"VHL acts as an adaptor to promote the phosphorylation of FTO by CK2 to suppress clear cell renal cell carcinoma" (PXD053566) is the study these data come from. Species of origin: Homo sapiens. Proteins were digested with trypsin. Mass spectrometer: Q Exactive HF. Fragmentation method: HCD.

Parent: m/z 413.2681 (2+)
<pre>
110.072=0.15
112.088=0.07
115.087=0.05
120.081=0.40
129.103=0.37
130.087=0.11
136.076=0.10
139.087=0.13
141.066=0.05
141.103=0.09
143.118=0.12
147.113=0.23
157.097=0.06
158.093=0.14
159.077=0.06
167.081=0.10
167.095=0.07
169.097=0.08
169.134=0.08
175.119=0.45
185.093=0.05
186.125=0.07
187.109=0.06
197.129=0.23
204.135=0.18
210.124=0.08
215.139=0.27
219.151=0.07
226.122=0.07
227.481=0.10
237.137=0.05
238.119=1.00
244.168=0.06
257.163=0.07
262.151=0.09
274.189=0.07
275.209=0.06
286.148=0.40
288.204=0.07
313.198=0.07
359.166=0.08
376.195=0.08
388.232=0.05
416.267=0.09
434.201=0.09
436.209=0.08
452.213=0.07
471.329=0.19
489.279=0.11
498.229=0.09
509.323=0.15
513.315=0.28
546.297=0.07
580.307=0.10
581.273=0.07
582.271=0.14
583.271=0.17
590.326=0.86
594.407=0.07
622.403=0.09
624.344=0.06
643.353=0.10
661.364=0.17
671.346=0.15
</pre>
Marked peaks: y1+ +K 147.11, y2+ +G 204.14, b2+ +(cam)-RV 313.20, b4+ +PV 509.32, b5+ +L 622.40, y1-H2O+ 129.10, y1-NH3+ 130.09, y2-H2O+ 186.13, y2-NH3+ 187.11, a5+ 594.41, immonium R-NH3 112.09
Match: (cam)-RVPVLGK
Est. probability: 0.35
Lower-ranked matches: none